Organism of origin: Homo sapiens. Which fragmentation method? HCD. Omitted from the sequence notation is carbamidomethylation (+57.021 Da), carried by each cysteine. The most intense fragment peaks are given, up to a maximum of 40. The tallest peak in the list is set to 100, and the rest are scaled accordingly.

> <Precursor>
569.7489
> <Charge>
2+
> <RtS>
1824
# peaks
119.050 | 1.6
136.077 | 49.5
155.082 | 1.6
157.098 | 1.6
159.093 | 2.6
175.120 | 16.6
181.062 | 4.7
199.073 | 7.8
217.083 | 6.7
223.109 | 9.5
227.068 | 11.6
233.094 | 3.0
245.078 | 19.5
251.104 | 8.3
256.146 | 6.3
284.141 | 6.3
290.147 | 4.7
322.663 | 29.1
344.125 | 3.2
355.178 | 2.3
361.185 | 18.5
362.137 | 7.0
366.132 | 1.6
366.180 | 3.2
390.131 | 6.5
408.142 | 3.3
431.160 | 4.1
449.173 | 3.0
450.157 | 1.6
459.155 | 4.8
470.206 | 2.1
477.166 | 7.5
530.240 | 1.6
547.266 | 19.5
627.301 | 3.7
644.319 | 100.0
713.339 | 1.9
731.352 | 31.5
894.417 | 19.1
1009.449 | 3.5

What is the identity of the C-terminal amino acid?
Arginine, R.

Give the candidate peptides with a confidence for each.
EDYSPWADR
Confidence: secure, 99%

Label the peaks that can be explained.
- 175.120: y1
- 290.147: y2
- 361.185: y3
- 547.266: y4
- 644.319: y5
- 322.663: y5^2+
- 731.352: y6
- 366.180: y6^2+
- 894.417: y7
- 1009.449: y8
- 245.078: b2
- 408.142: b3
- 530.240: y4-NH3
- 713.339: y6-H2O
- 227.068: b2-H2O
- 390.131: b3-H2O
- 477.166: b4-H2O
- 217.083: a2
- 223.109: YS-CO internal
- 233.094: YS-H2O internal
- 251.104: YS internal
- 256.146: PW-CO internal
- 284.141: PW internal
- 355.178: PWA internal
- 366.132: DYS internal
- 470.206: PWAD internal
- 136.077: imm(Y)
- 159.093: imm(W)

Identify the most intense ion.
m/z 644.319 corresponds to y5, i.e. the last 5 residues (PWADR), charge 1+.

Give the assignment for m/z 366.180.
m/z 366.180, ion y6^2+, the last 6 residues (SPWADR), charge 2+.

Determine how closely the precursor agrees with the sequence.
Referenced to the computed m/z of 569.7436, the error is +9.3 ppm.

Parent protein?
BAR/IMD domain-containing adapter protein 2 (BAIAP2, Q9UQB8), residues 308 to 316.